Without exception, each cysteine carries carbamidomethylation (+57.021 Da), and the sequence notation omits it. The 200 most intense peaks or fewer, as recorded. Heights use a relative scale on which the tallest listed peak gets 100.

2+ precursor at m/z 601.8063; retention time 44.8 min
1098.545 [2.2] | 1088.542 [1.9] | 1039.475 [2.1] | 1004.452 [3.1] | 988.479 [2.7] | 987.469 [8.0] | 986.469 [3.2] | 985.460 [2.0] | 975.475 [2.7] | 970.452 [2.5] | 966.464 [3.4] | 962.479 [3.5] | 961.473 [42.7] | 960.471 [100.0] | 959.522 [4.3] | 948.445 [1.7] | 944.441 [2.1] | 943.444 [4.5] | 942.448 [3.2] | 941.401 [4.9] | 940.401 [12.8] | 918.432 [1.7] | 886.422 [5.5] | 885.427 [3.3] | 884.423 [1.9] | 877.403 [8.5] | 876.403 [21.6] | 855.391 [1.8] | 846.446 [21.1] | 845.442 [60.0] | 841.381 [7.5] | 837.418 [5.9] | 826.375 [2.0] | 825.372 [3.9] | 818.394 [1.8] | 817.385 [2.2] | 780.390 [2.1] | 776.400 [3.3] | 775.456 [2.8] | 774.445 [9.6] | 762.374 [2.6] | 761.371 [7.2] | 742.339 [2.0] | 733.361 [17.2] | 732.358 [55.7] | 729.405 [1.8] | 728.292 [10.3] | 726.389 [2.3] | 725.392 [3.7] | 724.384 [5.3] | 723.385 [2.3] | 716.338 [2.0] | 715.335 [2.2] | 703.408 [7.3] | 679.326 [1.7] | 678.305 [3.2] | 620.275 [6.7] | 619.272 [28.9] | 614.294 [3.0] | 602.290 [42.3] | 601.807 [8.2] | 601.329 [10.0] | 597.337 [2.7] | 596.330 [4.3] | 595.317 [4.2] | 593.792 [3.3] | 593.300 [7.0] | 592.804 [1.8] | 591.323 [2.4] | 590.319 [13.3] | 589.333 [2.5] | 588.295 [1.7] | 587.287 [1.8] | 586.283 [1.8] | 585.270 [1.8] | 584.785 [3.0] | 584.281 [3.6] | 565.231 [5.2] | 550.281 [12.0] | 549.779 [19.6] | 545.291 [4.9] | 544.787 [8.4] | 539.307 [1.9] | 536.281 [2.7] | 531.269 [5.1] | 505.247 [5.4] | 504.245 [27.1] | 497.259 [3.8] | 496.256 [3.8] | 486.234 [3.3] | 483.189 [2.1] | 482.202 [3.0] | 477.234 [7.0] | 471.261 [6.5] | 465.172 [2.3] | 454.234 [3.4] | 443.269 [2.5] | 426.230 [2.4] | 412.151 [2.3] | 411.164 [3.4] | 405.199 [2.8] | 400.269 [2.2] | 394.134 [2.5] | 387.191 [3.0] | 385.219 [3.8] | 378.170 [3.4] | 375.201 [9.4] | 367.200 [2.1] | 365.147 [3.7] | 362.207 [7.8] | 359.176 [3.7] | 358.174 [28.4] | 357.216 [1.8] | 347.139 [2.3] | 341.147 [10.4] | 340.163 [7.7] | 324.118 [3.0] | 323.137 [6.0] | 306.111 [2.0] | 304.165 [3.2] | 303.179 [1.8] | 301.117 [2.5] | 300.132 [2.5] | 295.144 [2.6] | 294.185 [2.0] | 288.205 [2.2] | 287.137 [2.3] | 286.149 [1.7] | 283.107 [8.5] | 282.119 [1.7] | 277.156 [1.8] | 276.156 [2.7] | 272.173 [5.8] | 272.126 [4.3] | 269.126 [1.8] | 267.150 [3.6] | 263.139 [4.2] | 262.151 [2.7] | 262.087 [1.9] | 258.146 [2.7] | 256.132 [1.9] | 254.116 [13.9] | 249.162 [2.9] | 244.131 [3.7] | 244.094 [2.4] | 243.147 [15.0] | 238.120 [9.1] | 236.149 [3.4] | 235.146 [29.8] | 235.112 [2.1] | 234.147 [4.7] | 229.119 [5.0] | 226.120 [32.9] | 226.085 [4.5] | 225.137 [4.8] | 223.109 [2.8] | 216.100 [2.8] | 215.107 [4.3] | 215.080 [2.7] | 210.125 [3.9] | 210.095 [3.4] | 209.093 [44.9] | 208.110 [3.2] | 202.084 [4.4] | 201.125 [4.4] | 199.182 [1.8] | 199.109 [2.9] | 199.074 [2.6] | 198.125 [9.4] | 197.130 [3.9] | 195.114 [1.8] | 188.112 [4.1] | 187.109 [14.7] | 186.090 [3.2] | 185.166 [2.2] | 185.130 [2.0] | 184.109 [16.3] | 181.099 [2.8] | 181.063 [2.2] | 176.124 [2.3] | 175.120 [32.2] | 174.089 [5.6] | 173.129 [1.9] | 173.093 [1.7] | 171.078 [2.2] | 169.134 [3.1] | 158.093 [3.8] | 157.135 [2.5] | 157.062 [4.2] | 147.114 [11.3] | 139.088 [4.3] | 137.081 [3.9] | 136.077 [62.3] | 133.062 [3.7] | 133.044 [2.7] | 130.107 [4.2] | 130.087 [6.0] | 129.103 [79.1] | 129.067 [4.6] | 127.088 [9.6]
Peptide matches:
1) NKDILDEAER (99%)
Modifications: none
Calculated monoisotopic mass: 1201.5939 Da
Mass error: +3.5 ppm
Share of listed intensity explained: 40%
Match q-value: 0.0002
From protein: BRO1 domain-containing protein (A0A8R1WH06)
Marked peaks: 158.09: y1-NH3; 175.12: y1; 176.12: y1 iso1; 201.13: internal DI-CO; 225.14: b2-H2O; 226.12: b2-NH3; 229.12: internal DI; 243.15: b2; 244.13: internal KD; 287.14: y2-NH3; 304.17: y2; 340.16: b3-H2O; 341.15: b3-NH3; 357.22: internal KDI; 358.17: b3; 359.18: b3 iso1; 375.20: y3; 454.23: b4-NH3; 471.26: b4; 486.23: y4-H2O; 504.25: y4; 505.25: y4 iso1; 544.79: y9^2; 545.29: y9^2 iso1; 592.80: p-H2O^2; 593.30: p-NH3^2; 601.81: p^2; 619.27: y5; 620.28: y5 iso1; 715.34: y6-NH3; 716.34: y6-NH3 iso1; 732.36: y6; 733.36: y6 iso1; 845.44: y7; 846.45: y7 iso1; 943.44: y8-NH3; 944.44: y8-NH3 iso1; 960.47: y8; 961.47: y8 iso1; 962.48: y8 iso2

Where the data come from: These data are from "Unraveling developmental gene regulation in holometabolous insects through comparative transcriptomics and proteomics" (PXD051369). Biological source: Bombyx mori. Sample details: material: whole animal; time: egg, freshly laid (white); stage: egg. The protein sample was treated with trypsin for digestion. Setup: Orbitrap Exploris 480, HCD.